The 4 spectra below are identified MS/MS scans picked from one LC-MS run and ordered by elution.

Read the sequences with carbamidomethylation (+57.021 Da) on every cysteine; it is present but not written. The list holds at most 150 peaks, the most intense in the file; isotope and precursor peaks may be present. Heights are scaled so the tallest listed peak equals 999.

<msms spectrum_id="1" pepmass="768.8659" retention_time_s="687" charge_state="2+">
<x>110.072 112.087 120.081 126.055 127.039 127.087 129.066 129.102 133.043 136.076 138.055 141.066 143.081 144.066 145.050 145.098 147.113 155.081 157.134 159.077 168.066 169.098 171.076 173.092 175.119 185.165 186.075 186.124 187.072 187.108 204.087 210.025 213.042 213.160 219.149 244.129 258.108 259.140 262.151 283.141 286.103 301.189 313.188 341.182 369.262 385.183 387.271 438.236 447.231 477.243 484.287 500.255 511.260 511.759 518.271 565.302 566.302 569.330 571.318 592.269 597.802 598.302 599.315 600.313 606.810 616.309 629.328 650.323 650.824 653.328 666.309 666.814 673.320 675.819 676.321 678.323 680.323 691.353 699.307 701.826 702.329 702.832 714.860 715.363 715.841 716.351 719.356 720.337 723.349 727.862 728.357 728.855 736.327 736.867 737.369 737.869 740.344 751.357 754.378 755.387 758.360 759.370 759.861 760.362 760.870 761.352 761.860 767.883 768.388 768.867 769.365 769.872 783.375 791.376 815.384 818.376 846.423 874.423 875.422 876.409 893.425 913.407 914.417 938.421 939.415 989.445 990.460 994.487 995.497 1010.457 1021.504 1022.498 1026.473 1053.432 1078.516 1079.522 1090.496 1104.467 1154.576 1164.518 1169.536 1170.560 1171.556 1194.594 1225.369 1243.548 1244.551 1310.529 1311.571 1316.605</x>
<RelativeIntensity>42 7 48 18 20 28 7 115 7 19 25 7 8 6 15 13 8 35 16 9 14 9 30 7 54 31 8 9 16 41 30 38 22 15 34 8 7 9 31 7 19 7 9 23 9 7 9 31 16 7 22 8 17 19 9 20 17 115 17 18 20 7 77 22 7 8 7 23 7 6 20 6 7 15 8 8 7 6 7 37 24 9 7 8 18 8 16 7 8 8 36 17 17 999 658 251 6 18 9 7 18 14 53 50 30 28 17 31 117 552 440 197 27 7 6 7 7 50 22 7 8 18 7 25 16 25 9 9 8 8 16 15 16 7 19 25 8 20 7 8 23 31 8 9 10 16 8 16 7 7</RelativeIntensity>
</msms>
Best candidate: IVRDDM[Oxidation]LCAGNTR - 90%
Annotation:
y1 175.119
y4 447.231
y5 518.271
y7 791.376
y8 938.421
b2 213.160
b3 369.262
b4 484.287
b5 599.315
b9 1090.496
y2-NH3 259.140
y5-H2O 500.255
y8-CH4SO 874.423
y9-CH4SO 989.445
b11-H2O 1243.548
a2 185.165
a5 571.318
prec-CH4SO^2 736.867
prec-H2O^2 759.861
prec^2 768.867
immonium R-NH3 112.087
immonium C(cam) 133.043
b5 M+1 600.313
prec-CH4SO^2 M+1 737.369
prec-CH4SO^2 M+2 737.869
prec-H2O^2 M+1 760.362
prec-H2O^2 M+2 760.870
prec^2 M+1 769.365
prec^2 M+2 769.872
y8-CH4SO M+1 875.422
b11-H2O M+1 1244.551

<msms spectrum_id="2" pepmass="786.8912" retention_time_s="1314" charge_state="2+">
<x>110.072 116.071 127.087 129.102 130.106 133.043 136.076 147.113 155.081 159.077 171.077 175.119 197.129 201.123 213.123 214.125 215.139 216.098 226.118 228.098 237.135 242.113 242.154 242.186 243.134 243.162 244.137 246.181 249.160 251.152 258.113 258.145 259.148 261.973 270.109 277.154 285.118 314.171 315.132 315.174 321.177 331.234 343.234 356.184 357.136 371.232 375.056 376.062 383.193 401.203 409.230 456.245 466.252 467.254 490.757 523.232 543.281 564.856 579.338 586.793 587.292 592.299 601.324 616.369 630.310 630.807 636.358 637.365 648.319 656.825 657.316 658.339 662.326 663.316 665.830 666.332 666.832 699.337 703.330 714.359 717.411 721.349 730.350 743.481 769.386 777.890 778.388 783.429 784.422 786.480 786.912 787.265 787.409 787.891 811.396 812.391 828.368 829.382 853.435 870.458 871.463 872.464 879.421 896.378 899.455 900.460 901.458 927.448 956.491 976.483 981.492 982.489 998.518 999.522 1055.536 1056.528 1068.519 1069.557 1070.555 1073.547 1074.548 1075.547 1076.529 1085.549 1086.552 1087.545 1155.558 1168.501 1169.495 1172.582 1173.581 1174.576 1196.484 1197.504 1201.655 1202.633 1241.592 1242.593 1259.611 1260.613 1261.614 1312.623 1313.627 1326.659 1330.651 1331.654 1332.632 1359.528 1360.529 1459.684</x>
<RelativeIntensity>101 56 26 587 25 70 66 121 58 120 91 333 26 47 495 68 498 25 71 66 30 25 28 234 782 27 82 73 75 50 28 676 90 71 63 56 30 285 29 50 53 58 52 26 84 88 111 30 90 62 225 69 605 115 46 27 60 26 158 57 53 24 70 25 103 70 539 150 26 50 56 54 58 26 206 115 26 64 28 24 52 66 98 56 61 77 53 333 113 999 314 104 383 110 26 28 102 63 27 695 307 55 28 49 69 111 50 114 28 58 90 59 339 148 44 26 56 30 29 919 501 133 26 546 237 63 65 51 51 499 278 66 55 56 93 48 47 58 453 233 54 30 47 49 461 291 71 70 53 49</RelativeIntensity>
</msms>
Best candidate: LEASSSQSFGLGPHR - 99%
Annotation:
y1 175.119
y3 409.230
y4 466.252
y5 579.338
y6 636.358
y7 783.429
y8 870.458
y9 998.518
y10 1085.549
y10^2 543.281
y11 1172.582
y11^2 586.793
y12 1259.611
y12^2 630.310
y13 1330.651
y13^2 665.830
y14 1459.684
y14^2 730.350
b2 243.134
b3 314.171
b4 401.203
b7 703.330
y8-NH3 853.435
y9-NH3 981.492
y9-H2O^2 490.757
y10-NH3 1068.519
y11-NH3 1155.558
y12-H2O 1241.592
y12-NH3 1242.593
y13-NH3 1313.627
y13-H2O^2 656.825
y13-NH3^2 657.316
y14-H2O^2 721.349
b4-H2O 383.193
a2 215.139
prec-H2O^2 777.890
internal GP-CO 127.087
internal GP 155.081
internal SQ 216.098
immonium H 110.072
b2 M+1 244.137
b3 M+1 315.174
y4 M+1 467.254
y11^2 M+1 587.292
y12^2 M+1 630.807
y6 M+1 637.365
y13^2 M+1 666.332
y13^2 M+2 666.832
prec-H2O^2 M+1 778.388
y8 M+1 871.463
y8 M+2 872.464
y9-NH3 M+1 982.489
y9 M+1 999.522
y10 M+1 1086.552
y11 M+1 1173.581
y11 M+2 1174.576
y12 M+1 1260.613
y12 M+2 1261.614
y13 M+1 1331.654
Apparently also in the isolation window: TGVLKPGSDTLQEVK, 2+, precursor 786.44. Ions: y1 147.113, b2 159.077, y2 246.181, b3 258.145, b4 371.232, y5 616.369, y6 717.411, y10 1073.547

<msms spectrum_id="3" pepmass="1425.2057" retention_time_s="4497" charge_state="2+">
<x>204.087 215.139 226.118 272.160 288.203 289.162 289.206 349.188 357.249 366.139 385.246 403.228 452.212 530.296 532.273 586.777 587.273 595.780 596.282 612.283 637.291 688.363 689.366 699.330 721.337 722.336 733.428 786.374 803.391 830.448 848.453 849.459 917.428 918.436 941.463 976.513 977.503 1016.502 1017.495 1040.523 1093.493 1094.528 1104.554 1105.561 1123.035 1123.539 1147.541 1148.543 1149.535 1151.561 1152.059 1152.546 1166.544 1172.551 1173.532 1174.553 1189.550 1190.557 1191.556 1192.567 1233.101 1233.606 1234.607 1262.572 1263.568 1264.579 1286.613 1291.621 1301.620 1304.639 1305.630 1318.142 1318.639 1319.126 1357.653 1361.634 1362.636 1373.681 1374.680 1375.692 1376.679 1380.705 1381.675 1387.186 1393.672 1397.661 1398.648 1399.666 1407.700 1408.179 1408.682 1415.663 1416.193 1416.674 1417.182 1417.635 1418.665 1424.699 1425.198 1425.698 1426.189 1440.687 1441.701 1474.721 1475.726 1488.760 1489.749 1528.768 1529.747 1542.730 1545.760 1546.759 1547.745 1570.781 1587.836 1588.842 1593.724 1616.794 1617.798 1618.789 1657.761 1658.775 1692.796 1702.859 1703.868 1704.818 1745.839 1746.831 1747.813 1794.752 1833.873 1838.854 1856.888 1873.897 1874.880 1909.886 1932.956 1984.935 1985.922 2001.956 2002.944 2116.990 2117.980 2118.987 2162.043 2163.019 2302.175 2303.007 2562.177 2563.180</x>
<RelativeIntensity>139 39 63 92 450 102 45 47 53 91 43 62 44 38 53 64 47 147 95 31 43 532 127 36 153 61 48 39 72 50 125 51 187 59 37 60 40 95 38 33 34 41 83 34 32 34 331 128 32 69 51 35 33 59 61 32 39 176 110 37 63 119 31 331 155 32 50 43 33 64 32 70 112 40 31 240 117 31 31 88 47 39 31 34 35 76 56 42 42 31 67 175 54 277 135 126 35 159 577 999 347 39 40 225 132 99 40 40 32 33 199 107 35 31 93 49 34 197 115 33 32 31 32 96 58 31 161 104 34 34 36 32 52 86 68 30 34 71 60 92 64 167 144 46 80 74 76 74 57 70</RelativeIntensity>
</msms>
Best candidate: TLGLYGKDQQEAALVDMVNDGVEDLR - 99%
Annotation:
y2 288.203
y3 403.228
y4 532.273
y6 688.363
y7 803.391
y8 917.428
y9 1016.502
y10 1147.541
y11 1262.572
y12 1361.634
y13 1474.721
y14 1545.760
y15 1616.794
y16 1745.839
y17 1873.897
y18 2001.956
y19 2116.990
y20^2 1123.035
y21^2 1151.561
y22^2 1233.101
y24^2 1318.142
y25^2 1374.680
b2 215.139
b3 272.160
b4 385.246
b7 733.428
b8 848.453
b9 976.513
b10 1104.554
b11 1233.606
b12 1304.639
b13 1375.692
b14 1488.760
b15 1587.836
b16 1702.859
b17 1833.873
b18 1932.956
b20 2162.043
b24 2562.177
y7-NH3 786.374
y17-NH3 1856.888
y18-NH3 1984.935
b5-H2O 530.296
b8-H2O 830.448
b13-H2O 1357.653
a4 357.249
prec-H2O^2 1416.193
prec-NH3^2 1416.674
prec^2 1425.198
internal YGK 349.188
y2 M+1 289.206
y6 M+1 689.366
b8 M+1 849.459
y8 M+1 918.436
b10 M+1 1105.561
y20^2 M+1 1123.539
y10 M+1 1148.543
y21^2 M+1 1152.059
b11 M+1 1234.607
y11 M+1 1263.568
y11 M+2 1264.579
y24^2 M+1 1318.639
y12 M+1 1362.636
prec-NH3^2 M+1 1417.182
prec^2 M+1 1425.698
prec^2 M+2 1426.189
y13 M+1 1475.726
y14 M+1 1546.759
b15 M+1 1588.842
y15 M+1 1617.798
y15 M+2 1618.789
b16 M+1 1703.868
y16 M+1 1746.831
y18-NH3 M+1 1985.922
y18 M+1 2002.944
y19 M+1 2117.980
y19 M+2 2118.987
b24 M+1 2563.180

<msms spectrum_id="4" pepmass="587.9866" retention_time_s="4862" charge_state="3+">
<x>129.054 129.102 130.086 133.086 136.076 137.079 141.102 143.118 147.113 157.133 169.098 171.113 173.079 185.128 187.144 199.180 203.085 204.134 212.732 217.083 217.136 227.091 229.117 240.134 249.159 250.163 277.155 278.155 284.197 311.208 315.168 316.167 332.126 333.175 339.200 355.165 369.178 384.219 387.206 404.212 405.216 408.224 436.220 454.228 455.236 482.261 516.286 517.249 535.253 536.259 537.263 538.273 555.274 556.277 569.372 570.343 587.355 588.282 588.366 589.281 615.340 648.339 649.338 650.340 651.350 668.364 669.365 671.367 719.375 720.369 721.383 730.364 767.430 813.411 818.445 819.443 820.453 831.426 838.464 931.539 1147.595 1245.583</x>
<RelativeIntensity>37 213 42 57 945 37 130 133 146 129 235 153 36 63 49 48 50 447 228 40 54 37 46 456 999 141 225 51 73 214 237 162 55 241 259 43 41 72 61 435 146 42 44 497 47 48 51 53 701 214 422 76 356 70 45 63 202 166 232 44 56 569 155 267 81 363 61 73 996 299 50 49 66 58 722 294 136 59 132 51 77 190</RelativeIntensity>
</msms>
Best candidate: LYPAAVDTIVAIMAEGK - 99%
Annotation:
y1 147.113
y2 204.134
y3 333.175
y4 404.212
y5 535.253
y6 648.339
y7 719.375
y8 818.445
y9 931.539
y11 1147.595
b2 277.155
b5 516.286
b6 615.340
b7 730.364
b8 831.426
y1-H2O 129.102
y1-NH3 130.086
y3-H2O 315.168
y5-H2O 517.249
y13-H2O^2 650.340
b8-H2O 813.411
a2 249.159
a6 587.355
internal PA-CO 141.102
internal AV-CO 143.118
internal AI-CO 157.133
internal PA 169.098
internal AV 171.113
internal AI 185.128
internal MA 203.085
internal DT 217.083
internal PAA 240.134
internal IVA 284.197
internal AIM 316.167
internal MAE 332.126
internal PAAV 339.200
internal AIMA 387.206
internal PAAVD 454.228
internal PAAVDT 555.274
immonium Y 136.076
immonium Y M+1 137.079
a2 M+1 250.163
y4 M+1 405.216
internal PAAVD M+1 455.236
y5 M+1 536.259
internal PAAVDT M+1 556.277
y6 M+1 649.338
y8 M+1 819.443
y8 M+2 820.453

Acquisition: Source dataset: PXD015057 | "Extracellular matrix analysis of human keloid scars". The sample was sourced from Homo sapiens. The sample: material: dermis (de-epithelialized skin); extract: 0.5 M sodium chloride (loosely bound ECM fraction). The protease here was trypsin. Instrument used: Q Exactive.